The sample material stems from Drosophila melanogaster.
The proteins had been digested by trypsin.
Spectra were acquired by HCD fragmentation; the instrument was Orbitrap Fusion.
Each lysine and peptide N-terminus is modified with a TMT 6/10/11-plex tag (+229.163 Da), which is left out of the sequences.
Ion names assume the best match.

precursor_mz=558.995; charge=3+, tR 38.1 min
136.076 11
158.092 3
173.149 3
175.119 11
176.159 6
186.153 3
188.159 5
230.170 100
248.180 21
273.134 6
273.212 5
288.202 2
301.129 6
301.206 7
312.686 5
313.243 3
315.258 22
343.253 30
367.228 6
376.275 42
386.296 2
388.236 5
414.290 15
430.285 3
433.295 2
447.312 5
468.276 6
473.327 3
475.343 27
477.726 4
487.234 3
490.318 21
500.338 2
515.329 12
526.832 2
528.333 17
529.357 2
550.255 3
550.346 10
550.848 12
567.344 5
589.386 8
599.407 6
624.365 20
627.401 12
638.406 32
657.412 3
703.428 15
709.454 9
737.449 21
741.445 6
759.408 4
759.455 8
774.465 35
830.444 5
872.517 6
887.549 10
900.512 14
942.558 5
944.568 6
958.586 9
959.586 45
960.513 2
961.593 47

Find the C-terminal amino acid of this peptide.
Lysine, symbol K.

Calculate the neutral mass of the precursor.
The calculation (m/z − 1.00728) × 3 returns 1673.963 Da.

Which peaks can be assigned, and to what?
376.275 -> y1 +K; 475.343 -> y2 +V; 638.406 -> y3 +Y; 388.236 -> y4++ +H; 367.228 -> b1 +H; 468.276 -> b2 +T; 567.344 -> b3 +V; 624.365 -> b4 +G; 312.686 -> b4++; 737.449 -> b5 +L; 900.512 -> b6 +Y; 709.454 -> a5; 872.517 -> a6; 136.076 -> imm Y; 230.170 -> intact tag

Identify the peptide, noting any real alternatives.
HTVGLYHYVK - firm, 99%

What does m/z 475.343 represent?
The ion observed at m/z 475.343 is y2. It represents the last 2 residues (VK), charge 1+.

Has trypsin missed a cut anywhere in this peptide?
The peptide contains none.

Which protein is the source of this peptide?
RE30975p (CG16787, Q8SYW2), residues 120 to 129 (shared; other genes: 1).

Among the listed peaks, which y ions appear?
y1, y2, y3 and y4.